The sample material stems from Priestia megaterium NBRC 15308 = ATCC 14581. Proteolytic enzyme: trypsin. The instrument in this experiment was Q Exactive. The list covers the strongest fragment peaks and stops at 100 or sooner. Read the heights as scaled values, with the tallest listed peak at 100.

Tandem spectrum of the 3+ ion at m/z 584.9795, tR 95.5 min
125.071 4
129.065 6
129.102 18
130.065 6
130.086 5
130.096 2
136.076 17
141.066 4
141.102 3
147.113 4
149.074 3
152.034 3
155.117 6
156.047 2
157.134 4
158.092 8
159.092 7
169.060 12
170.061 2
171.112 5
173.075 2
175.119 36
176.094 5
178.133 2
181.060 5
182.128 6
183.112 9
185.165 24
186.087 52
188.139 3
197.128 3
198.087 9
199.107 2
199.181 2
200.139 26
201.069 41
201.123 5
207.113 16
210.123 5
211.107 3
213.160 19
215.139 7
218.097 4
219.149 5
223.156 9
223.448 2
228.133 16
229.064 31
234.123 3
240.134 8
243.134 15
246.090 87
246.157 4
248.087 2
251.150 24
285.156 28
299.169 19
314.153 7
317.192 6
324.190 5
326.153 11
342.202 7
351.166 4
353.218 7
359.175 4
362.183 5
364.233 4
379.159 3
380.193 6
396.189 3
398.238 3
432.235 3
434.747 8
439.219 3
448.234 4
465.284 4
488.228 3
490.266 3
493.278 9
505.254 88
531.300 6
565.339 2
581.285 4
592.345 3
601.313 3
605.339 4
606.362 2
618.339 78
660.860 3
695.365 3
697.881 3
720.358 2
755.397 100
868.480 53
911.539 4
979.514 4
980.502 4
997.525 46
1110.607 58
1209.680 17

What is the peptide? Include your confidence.
1) MNIGQVLELHLGMAAR | 99%

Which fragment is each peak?
158.092 -> y1-NH3; 171.112 -> internal-IG; 175.119 -> y1; 185.165 -> internal-VL-CO; 186.087 -> internal-GQ; 200.139 -> internal-NI-CO; 213.160 -> internal-VL; 215.139 -> internal-LE-CO; 218.097 -> a2; 223.156 -> internal-LH-CO; 228.133 -> internal-NI; 229.064 -> b2-NH3; 243.134 -> internal-LE; 246.090 -> b2; 246.157 -> y2; 251.150 -> internal-LH; 285.156 -> internal-NIG; 299.169 -> internal-IGQ; 317.192 -> y3; 324.190 -> internal-VLE-H2O; 342.202 -> internal-VLE; 359.175 -> b3; 362.183 -> internal-ELH-H2O; 364.233 -> internal-LHL; 380.193 -> internal-ELH; 398.238 -> internal-IGQV; 434.747 -> y8++; 448.234 -> y4; 488.228 -> y5-NH3; 490.266 -> y9-H2O++; 493.278 -> internal-LELH; 505.254 -> y5; 601.313 -> y6-NH3; 605.339 -> y11++; 618.339 -> y6; 660.860 -> y12-NH3++; 697.881 -> y13++; 755.397 -> y7; 868.480 -> y8; 979.514 -> y9-H2O; 980.502 -> y9-NH3; 997.525 -> y9; 1110.607 -> y10; 1209.680 -> y11

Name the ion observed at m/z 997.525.
m/z 997.525 is identified as y9, representing the last 9 residues (ELHLGMAAR), charge 1+.